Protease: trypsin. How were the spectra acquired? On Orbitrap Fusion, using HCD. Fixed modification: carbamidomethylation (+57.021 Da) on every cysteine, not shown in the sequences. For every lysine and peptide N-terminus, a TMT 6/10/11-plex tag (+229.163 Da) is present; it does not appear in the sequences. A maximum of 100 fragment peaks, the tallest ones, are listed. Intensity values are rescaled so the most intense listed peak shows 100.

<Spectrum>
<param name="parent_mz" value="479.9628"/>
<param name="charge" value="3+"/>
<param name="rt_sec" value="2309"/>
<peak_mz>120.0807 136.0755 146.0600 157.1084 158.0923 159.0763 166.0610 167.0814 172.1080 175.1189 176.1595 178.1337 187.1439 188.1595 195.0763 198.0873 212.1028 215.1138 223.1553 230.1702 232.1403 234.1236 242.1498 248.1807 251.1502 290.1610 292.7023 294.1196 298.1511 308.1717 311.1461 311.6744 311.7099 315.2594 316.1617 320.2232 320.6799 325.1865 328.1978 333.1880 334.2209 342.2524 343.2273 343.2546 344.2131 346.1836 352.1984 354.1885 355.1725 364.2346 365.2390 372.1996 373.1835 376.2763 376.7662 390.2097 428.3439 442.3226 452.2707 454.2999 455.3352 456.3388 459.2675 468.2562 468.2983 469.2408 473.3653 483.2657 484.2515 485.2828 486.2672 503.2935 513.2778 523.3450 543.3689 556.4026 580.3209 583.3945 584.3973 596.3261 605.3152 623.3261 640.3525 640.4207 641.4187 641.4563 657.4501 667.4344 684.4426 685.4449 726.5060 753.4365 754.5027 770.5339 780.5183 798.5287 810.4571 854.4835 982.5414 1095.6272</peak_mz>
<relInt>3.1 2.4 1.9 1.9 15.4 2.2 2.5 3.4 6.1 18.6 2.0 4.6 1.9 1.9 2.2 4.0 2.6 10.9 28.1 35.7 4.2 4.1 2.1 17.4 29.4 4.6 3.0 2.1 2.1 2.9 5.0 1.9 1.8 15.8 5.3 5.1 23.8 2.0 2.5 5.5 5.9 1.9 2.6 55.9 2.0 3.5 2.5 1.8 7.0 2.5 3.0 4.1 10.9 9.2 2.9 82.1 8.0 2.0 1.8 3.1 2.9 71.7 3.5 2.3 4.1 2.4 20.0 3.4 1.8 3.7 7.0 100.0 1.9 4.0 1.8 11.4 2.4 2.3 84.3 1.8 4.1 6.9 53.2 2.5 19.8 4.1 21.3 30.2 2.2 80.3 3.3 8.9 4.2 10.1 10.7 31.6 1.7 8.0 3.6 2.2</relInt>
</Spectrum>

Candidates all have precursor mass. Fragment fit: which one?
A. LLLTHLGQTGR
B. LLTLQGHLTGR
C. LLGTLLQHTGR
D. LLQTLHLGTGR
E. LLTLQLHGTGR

Answer: D
b and y ion matches: 7 for A, 10 for B, 7 for C, 17 for D and 11 for E.

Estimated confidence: 99%
Peak annotations: y1 +R at 175.1189 | y2 +G at 232.1403 | y3 +T at 333.1880 | y4 +G at 390.2097 | y5 +L at 503.2935 | y6 +H at 640.3525 | y6²⁺ at 320.6799 | y7 +L at 753.4365 | y8 +T at 854.4835 | y9 +Q at 982.5414 | y10 +L at 1095.6272 | b1 +L at 343.2546 | b2 +L at 456.3388 | b3 +Q at 584.3973 | b4 +T at 685.4449 | b5 +L at 798.5287 | b6²⁺ +H at 468.2983 | y1-H2O at 157.1084 | y1-NH3 at 158.0923 | y2-NH3 at 215.1138 | y3-NH3 at 316.1617 | y4-H2O at 372.1996 | y4-NH3 at 373.1835 | y5-H2O at 485.2828 | y5-NH3 at 486.2672 | y6-NH3 at 623.3261 | y6-H2O²⁺ at 311.6744 | y9-NH3²⁺ at 483.2657 | b4-H2O at 667.4344 | b5-H2O at 780.5183 | a1 at 315.2594 | a2 at 428.3439 | a3 at 556.4026 | a4 at 657.4501 | a5 at 770.5339 | GT internal at 159.0763 | LH-CO internal at 223.1553 | LQ internal at 242.1498 | LH internal at 251.1502 | HLG internal at 308.1717 | TLH internal at 352.1984 | LHL internal at 364.2346 | tag ion at 230.1702